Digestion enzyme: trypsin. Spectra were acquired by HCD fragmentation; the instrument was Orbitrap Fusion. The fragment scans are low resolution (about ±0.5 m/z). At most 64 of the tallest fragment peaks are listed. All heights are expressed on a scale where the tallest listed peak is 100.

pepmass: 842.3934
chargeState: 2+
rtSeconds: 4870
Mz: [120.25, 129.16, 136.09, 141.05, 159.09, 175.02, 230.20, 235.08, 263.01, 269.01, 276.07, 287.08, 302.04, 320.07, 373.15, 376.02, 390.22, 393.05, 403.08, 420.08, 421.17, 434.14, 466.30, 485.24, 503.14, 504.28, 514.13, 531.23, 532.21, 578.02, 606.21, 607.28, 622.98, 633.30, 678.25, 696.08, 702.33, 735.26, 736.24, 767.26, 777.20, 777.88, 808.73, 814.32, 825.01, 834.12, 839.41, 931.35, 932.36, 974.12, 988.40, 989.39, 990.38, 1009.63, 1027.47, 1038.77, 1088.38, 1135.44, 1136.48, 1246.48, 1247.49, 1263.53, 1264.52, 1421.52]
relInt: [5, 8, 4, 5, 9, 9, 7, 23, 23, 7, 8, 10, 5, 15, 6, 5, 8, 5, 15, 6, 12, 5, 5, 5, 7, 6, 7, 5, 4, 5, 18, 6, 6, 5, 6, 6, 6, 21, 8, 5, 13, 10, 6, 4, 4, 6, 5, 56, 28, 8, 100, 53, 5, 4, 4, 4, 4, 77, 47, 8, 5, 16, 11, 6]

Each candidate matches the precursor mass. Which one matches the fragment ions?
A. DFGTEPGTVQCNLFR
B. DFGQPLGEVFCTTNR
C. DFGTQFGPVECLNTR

C

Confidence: 0.99
Peak assignments:
175.02 → y1
276.07 → y2
390.22 → y3
503.14 → y4
606.21 → y5
735.26 → y6
931.35 → y8
466.30 → y8++
988.40 → y9
1135.44 → y10
1263.53 → y11
1421.52 → y13
263.01 → b2
320.07 → b3
421.17 → b4
696.08 → b6
373.15 → y3-NH3
485.24 → y4-H2O
1246.48 → y11-NH3
302.04 → b3-H2O
403.08 → b4-H2O
531.23 → b5-H2O
678.25 → b6-H2O
235.08 → a2
393.05 → a4
607.28 → y5 M+1
989.39 → y9 M+1
1136.48 → y10 M+1
1247.49 → y11-NH3 M+1
1264.52 → y11 M+1